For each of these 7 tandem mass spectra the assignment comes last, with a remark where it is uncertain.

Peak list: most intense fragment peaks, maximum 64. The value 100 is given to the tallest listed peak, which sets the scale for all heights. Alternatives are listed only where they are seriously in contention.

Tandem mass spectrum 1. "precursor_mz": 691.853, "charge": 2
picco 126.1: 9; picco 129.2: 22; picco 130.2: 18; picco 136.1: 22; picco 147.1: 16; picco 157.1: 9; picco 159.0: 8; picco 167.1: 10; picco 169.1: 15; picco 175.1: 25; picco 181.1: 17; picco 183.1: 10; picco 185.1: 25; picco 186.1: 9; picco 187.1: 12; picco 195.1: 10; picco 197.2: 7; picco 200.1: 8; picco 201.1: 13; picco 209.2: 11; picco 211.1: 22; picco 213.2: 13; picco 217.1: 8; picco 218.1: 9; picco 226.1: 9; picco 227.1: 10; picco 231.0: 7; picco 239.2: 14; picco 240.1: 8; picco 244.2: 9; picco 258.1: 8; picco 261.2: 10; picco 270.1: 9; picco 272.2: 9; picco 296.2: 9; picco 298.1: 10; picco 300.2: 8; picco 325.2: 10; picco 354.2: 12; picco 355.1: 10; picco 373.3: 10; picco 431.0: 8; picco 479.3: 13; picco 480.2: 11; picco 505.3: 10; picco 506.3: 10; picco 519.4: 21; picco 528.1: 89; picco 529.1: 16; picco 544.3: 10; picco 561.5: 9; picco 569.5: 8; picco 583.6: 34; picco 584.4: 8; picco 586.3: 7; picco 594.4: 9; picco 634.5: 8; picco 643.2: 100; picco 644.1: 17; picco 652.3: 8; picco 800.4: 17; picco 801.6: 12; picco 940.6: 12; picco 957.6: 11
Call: FT(+79.97)PPAFIRPTR
Confidence in the match: 99%
Other contenders: none in contention
Bond coverage: 6 of 10
From protein: PHD finger protein 24 (Phf24, Q80TL4)
Peak labels: 175.1 [y1], 373.3 [y3], 431.0 [y7^2+], 957.6 [y8], 479.3 [y8^2+], 528.1 [y9^2+], 594.4 [b5], 157.1 [y1-H2O], 258.1 [y2-H2O], 231.0 [b2-H3PO4], 505.3 [b4-H2O or b9-H3PO4^2+], 643.2 [p-H3PO4^2+]

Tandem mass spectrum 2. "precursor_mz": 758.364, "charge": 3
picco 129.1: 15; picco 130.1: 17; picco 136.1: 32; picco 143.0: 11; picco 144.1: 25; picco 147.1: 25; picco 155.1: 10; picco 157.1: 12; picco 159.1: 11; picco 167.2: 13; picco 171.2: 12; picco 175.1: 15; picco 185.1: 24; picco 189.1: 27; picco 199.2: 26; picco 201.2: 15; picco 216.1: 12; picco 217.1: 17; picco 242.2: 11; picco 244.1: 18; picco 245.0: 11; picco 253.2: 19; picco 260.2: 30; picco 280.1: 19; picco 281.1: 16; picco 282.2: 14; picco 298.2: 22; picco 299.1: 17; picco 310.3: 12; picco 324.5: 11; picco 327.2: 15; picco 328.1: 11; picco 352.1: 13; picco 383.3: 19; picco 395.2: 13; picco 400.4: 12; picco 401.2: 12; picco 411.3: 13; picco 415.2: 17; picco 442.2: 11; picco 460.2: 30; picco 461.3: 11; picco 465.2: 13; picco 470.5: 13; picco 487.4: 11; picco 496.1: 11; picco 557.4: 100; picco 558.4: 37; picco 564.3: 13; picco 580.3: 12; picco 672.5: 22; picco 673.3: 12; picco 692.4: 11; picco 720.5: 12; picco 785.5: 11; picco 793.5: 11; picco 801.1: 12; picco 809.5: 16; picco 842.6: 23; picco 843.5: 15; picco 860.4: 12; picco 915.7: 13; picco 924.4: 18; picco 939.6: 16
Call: no peptide assigned

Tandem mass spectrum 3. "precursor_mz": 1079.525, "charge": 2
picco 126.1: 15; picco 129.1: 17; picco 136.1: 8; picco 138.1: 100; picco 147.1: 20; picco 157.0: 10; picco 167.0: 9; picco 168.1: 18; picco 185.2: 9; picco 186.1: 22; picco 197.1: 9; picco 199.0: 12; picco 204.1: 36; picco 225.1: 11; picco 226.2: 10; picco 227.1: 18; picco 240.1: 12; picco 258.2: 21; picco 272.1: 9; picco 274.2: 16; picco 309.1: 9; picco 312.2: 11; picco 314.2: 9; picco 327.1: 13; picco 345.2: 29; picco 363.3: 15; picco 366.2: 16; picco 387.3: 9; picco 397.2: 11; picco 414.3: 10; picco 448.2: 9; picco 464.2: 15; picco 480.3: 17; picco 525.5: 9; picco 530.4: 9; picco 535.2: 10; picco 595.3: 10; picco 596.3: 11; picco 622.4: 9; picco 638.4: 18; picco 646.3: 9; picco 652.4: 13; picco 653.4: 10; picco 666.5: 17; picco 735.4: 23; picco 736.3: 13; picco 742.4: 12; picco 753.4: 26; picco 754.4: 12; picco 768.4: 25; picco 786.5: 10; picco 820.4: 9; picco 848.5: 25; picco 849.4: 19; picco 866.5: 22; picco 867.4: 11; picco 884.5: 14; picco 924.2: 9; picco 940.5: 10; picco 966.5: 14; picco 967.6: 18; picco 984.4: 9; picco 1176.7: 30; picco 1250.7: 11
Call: ALEQSHSLPLPTPSSTS(+79.97)PTK
Confidence in the match: 90%
Other contenders: ALEQSHSLPLPTPSST(+79.97)SPTK (confidence 5%)
The site of the modification is ambiguous.
Bond coverage: 8 of 19
From protein: Guanine nucleotide exchange factor DBS (Mcf2l, Q64096)
Peak labels, taking the likeliest candidate: 147.1 [y1], 345.2 [y3], 884.5 [y8], 185.2 [b2], 314.2 [b3], 666.5 [b6], 753.4 [b7], 866.5 [b8], 129.1 [y1-H2O], 595.3 [y5-H2O], 786.5 [y8-H3PO4], 984.4 [y10-H3PO4], 735.4 [b7-H2O], 848.5 [b8-H2O], 638.4 [a6], 414.3 [y4-H3PO4 or a4], 754.4 [b7 isotope]

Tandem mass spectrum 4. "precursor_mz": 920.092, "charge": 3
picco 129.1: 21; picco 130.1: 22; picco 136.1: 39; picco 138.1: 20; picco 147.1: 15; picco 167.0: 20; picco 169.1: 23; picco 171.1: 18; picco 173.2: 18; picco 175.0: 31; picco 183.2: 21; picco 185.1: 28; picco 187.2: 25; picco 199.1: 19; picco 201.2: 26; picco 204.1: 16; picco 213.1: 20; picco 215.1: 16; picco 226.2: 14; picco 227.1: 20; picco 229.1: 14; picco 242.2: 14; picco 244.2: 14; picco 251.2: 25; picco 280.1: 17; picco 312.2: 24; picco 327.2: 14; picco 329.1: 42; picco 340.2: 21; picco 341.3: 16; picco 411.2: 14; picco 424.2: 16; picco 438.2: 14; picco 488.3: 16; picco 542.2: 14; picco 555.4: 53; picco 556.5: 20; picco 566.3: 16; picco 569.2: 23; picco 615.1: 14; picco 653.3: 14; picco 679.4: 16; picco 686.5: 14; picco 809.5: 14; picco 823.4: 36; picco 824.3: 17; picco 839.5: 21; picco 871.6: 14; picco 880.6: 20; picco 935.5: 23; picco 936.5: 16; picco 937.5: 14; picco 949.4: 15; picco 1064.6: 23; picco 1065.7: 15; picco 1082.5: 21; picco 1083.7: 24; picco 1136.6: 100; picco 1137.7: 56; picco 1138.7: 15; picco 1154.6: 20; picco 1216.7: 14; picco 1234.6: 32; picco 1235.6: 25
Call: DPPQQSGLGDSLESIPSLSQS(+79.97)PEPGR
Confidence in the match: 70%
Other contenders: DPPQQSGLGDSLESIPSLS(+79.97)QSPEPGR (confidence 30%)
The site of the modification is ambiguous.
From protein: Reticulon-2 (Rtn2, O70622)
Peak labels, taking the likeliest candidate: 175.0 [y1], 329.1 [y3], 555.4 [y5], 1234.6 [y11], 213.1 [b2], 438.2 [b4], 566.3 [b5], 653.3 [b6], 823.4 [b8], 1082.5 [b11], 215.1 [y2-NH3], 312.2 [y3-NH3], 839.5 [y8-H3PO4], 1136.6 [y11-H3PO4], 1064.6 [b11-H2O], 185.1 [a2], 556.5 [y5 isotope], 824.3 [b8 isotope], 1065.7 [b11-H2O isotope], 1137.7 [y11-H3PO4 isotope], 1235.6 [y11 isotope]

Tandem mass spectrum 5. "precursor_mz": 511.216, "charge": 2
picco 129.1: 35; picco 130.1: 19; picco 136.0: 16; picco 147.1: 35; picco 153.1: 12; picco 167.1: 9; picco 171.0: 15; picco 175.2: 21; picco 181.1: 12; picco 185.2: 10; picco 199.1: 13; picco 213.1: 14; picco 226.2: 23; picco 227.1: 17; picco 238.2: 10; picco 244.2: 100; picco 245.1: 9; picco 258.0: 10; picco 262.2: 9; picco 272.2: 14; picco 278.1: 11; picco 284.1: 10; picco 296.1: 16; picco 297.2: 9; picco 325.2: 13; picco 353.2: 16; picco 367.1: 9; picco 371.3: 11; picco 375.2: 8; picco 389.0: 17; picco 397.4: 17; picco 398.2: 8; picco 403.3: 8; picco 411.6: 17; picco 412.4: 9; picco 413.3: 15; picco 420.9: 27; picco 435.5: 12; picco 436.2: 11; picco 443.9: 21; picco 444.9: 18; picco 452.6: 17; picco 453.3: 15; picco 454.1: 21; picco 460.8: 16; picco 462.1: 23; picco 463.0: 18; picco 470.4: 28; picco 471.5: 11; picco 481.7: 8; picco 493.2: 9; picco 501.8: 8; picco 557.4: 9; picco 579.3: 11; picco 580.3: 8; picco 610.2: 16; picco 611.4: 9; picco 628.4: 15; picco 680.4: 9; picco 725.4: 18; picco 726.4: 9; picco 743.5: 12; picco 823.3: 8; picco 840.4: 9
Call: T(+79.97)PDASPEPK
Confidence in the match: 90%
Other contenders: TPDAS(+79.97)PEPK (confidence 5%)
The site of the modification is ambiguous.
Bond coverage: 7 of 8
From protein: 26S proteasome non-ATPase regulatory subunit 1 (Psmd1, Q3TXS7)
Peak labels, taking the likeliest candidate: 147.1 [y1], 244.2 [y2], 470.4 [y4], 557.4 [y5], 628.4 [y6], 743.5 [y7], 840.4 [y8], 420.9 [y8^2+], 129.1 [y1-H2O], 226.2 [y2-H2O], 181.1 [b2-H3PO4], 296.1 [b3-H3PO4], 367.1 [b4-H3PO4], 454.1 [b5-H3PO4], 680.4 [b7-H3PO4], 471.5 [y4 isotope]

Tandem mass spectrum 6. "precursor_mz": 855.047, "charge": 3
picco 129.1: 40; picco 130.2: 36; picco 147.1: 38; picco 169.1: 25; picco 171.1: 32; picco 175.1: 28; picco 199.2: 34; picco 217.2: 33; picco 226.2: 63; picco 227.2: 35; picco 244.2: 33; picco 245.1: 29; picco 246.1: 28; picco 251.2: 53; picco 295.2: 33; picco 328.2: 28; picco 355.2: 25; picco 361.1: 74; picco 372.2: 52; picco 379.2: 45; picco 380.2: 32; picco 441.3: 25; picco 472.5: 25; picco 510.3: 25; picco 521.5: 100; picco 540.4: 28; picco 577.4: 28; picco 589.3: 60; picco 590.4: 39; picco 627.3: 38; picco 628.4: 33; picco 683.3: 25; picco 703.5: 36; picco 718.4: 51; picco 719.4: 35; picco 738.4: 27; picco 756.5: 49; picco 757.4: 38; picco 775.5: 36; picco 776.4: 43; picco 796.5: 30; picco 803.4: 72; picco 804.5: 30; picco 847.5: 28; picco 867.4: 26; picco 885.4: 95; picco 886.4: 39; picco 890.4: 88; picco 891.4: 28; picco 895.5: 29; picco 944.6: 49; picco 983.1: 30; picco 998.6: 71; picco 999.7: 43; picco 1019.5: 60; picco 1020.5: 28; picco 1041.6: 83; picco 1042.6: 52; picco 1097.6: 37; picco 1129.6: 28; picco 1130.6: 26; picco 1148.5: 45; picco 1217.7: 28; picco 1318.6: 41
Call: DRFGLEGDEESTMLEESVS(+79.97)PKK
Confidence in the match: 95%
Other contenders: none in contention
Bond coverage: 8 of 21
From protein: Talin-2 (Tln2, Q71LX4)
Peak labels: 147.1 [y1], 372.2 [y3], 589.3 [b5], 295.2 [b5^2+], 718.4 [b6], 775.5 [b7], 890.4 [b8], 1019.5 [b9], 510.3 [b9^2+], 1148.5 [b10], 129.1 [y1-H2O], 355.2 [y3-NH3], 441.3 [y4-H3PO4], 540.4 [y5-H3PO4], 756.5 [y7-H3PO4], 885.4 [y8-H3PO4], 998.6 [y9-H3PO4], 1129.6 [y10-H3PO4], 683.3 [y19-H3PO4^3+], 1097.6 [y20-H3PO4^2+], 244.2 [a2], 886.4 [y8-H3PO4 isotope], 891.4 [b8 isotope], 999.7 [y9-H3PO4 isotope], 1020.5 [b9 isotope], 1130.6 [y10-H3PO4 isotope]

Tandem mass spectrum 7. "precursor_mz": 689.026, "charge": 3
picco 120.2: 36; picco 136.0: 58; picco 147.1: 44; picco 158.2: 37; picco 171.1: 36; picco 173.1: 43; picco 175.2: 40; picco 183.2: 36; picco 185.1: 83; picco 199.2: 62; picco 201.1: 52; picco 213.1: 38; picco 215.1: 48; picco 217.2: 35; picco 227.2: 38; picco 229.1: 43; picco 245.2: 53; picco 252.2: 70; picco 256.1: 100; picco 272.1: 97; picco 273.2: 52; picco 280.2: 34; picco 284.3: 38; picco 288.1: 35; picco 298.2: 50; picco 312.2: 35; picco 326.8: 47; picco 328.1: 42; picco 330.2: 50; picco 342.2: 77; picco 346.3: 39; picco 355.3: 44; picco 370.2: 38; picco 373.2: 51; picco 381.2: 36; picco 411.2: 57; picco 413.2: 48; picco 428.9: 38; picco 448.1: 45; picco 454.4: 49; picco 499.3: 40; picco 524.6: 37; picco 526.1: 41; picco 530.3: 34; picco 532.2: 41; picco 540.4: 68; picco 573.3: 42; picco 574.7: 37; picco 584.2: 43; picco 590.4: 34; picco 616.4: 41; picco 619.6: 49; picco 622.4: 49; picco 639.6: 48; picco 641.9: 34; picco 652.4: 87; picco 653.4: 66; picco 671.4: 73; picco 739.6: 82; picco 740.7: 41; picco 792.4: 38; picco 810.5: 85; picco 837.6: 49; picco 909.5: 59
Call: no confident match

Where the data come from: Source species: Mus musculus. Instrument = Orbitrap Fusion Lumos. Fragments were measured at unit resolution, so match them within 0.5 m/z.